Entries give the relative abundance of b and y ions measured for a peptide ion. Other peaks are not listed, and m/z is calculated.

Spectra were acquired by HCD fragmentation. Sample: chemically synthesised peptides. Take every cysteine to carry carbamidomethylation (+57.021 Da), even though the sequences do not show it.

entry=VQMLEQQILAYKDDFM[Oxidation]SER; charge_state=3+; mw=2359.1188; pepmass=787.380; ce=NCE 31
m/z | RA % | ion
:-: | :-: | :-:
175.119 | 10 | y1
228.134 | 100 | b2
304.162 | 2 | y2
359.175 | 18 | b3
391.194 | 6 | y3
472.259 | 2 | b4
522.227 | 6 | y8++
538.229 | 2 | y4
601.301 | 2 | b5
603.758 | 5 | y9++
639.277 | 6 | y10++
685.297 | 12 | y5
695.819 | 8 | y11++
752.361 | 6 | y12++
800.324 | 8 | y6
816.390 | 7 | y13++
880.420 | 8 | y14++
915.351 | 15 | y7
944.941 | 17 | y15++
1001.483 | 19 | y16++
1043.446 | 13 | y8
1067.003 | 30 | y17++
1206.510 | 17 | y9
1277.547 | 19 | y10
1390.631 | 19 | y11
1503.715 | 5 | y12
1631.773 | 2 | y13

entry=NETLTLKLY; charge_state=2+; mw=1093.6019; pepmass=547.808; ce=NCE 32
m/z | RA % | ion
:-: | :-: | :-:
182.081 | 50 | y1
244.093 | 100 | b2
295.165 | 29 | y2
319.200 | 2 | y5++
345.140 | 32 | b3
423.260 | 63 | y3
458.225 | 4 | b4
536.344 | 27 | y4
559.272 | 7 | b5
637.392 | 49 | y5
672.356 | 4 | b6
750.476 | 27 | y6
800.451 | 2 | b7
851.524 | 36 | y7
913.535 | 10 | b8
980.566 | 3 | y8

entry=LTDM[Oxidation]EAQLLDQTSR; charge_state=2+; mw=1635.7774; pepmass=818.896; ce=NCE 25
m/z | RA % | ion
:-: | :-: | :-:
175.119 | 8 | y1
215.139 | 11 | b2
262.151 | 18 | y2
330.166 | 12 | b3
363.199 | 32 | y3
477.201 | 16 | b4
491.257 | 34 | y4
606.244 | 14 | b5
606.284 | 91 | y5
654.317 | 13 | y11++
677.281 | 23 | b6
711.830 | 26 | y12++
719.368 | 93 | y6
762.354 | 16 | y13++
805.340 | 26 | b7
832.452 | 100 | y7
918.424 | 27 | b8
960.511 | 70 | y8
1031.548 | 73 | y9
1146.535 | 6 | b10
1160.591 | 39 | y10
1274.593 | 7 | b11
1307.626 | 11 | y11
1375.641 | 2 | b12
1422.653 | 20 | y12
1523.701 | 3 | y13